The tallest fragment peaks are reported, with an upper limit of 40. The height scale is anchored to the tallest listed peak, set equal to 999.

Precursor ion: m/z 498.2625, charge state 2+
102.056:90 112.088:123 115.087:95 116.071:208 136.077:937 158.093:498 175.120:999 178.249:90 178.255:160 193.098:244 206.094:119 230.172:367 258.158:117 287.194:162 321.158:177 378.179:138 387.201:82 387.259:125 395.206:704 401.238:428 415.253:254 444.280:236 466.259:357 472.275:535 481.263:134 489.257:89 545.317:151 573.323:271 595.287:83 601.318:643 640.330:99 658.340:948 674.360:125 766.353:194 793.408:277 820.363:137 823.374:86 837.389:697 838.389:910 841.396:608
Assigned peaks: E immonium at 102.056, R-NH3 immonium at 112.088, Y immonium at 136.077, y1-NH3 at 158.093, y1 at 175.120, intact tag at 230.172, b1 at 287.194, y2-NH3 at 321.158, y3-NH3 at 378.179, y3 at 395.206, b2 at 401.238, a3 at 444.280, b3 at 472.275, precursor-H2O++ at 489.257, a4 at 573.323, y5 at 595.287, b4 at 601.318, b5-H2O at 640.330, b5 at 658.340
Proposed sequence: [TMT6plex]-GNAEGYR 0.99
Chemical formula: C39[13C]4H67N12[15N]O14; Calculated mass: 994.5035 Da; Taxon: Desulfitobacterium hafniense; Residues whose order the peaks leave open: none

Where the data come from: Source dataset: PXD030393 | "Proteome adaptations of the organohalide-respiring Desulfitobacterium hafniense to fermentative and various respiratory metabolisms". The sample derives from Desulfitobacterium hafniense DCB-2. Conditions of this sample: strain: DCB-2; material: cells; extract: OFF-Gel peptide fraction; fraction: 07. Enzyme: trypsin. Tandem mass spectra were obtained on Orbitrap Fusion Lumos by means of HCD fragmentation.